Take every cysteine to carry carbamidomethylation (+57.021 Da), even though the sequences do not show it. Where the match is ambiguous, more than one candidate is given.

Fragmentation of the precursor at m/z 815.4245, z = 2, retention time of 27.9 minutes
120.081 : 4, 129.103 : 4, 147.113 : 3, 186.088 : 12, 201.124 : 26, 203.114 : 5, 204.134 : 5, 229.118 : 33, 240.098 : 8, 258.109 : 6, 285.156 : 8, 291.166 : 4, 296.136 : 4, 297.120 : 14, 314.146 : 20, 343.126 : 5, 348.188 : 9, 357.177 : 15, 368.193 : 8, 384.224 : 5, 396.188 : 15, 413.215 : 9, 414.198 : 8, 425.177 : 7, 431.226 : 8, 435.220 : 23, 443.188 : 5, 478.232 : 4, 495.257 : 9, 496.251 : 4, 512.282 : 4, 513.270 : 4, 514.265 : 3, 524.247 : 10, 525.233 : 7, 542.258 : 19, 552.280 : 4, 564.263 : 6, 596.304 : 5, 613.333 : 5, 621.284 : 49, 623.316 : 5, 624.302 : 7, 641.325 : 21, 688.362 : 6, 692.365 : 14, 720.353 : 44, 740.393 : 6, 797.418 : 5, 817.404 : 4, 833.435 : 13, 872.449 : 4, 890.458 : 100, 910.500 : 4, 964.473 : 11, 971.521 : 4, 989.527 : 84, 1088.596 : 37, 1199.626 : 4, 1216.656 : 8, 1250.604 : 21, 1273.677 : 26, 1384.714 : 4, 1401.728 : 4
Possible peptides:
1) VEQGQVVGIVGESGSGK | almost certain
Molecular formula: C68H116N20O26
Calculated mass: 1628.8370 Da
Precursor error: -1.5 ppm
Source protein: ABC-type dipeptide transporter (dppD, A0A6L9JQ09)
Taxon: Photorhabdus laumondii
Residues the ladder does not order: V1-E2
Marked peaks: 129.10 [y1-H2O], 147.11 [y1], 186.09 [int QG], 201.12 [a2], 204.13 [y2], 229.12 [b2], 240.10 [int EQ-H2O], 258.11 [int EQ], 285.16 [int GQV], 291.17 [y3], 314.15 [int QGQ], 348.19 [y4], 357.18 [b3], 384.22 [int GQVV], 396.19 [b4-H2O], 413.22 [int QGQV], 414.20 [b4], 435.22 [y5], 443.19 [int EQGQ], 514.27 [a5], 524.25 [b5-H2O], 525.23 [b5-NH3], 542.26 [b5], 564.26 [y6], 613.33 [a6], 621.28 [y7], 623.32 [b6-H2O], 624.30 [b6-NH3], 641.33 [b6], 692.37 [y15-H2O^2], 720.35 [y8], 740.39 [b7], 797.42 [b8], 833.44 [y9], 872.45 [y10-H2O], 890.46 [y10], 910.50 [b9], 971.52 [y11-H2O], 989.53 [y11], 1088.60 [y12], 1199.63 [y13-NH3], 1216.66 [y13], 1273.68 [y14], 1384.71 [y15-NH3], 1401.73 [y15]

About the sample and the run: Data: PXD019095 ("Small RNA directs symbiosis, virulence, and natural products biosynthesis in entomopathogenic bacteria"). The biological material was derived from Photorhabdus laumondii. The peptides result from digestion with trypsin. What were the spectra measured on? Q Exactive.